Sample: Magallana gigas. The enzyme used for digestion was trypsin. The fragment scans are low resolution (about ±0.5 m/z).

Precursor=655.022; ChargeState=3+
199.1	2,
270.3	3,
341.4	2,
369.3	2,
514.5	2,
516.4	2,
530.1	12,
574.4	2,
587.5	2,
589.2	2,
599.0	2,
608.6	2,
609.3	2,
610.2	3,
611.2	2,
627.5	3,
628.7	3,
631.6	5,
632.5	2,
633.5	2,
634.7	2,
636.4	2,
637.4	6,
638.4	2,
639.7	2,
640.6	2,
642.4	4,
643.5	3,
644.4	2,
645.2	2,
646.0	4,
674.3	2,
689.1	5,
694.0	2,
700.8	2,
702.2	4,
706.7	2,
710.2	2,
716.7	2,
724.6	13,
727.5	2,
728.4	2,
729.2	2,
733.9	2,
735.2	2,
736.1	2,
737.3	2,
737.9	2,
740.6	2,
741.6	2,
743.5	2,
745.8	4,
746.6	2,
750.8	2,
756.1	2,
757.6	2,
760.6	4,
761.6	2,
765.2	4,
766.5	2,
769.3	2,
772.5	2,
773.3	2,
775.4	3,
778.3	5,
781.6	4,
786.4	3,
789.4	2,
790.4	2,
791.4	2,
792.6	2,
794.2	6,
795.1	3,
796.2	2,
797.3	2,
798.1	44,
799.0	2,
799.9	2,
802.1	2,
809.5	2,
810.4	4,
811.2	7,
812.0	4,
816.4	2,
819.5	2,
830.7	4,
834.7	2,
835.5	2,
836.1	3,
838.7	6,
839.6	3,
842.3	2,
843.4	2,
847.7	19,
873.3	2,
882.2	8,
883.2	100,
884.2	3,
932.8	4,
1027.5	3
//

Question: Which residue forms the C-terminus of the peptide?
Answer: K, lysine.

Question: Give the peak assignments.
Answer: 883.2 y15++, 798.1 y13++, 847.7 y14++, 724.6 y12++, 270.3 b3

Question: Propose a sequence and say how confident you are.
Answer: VVAVFADPDRYIEDLLK
Conf.: confident, 99%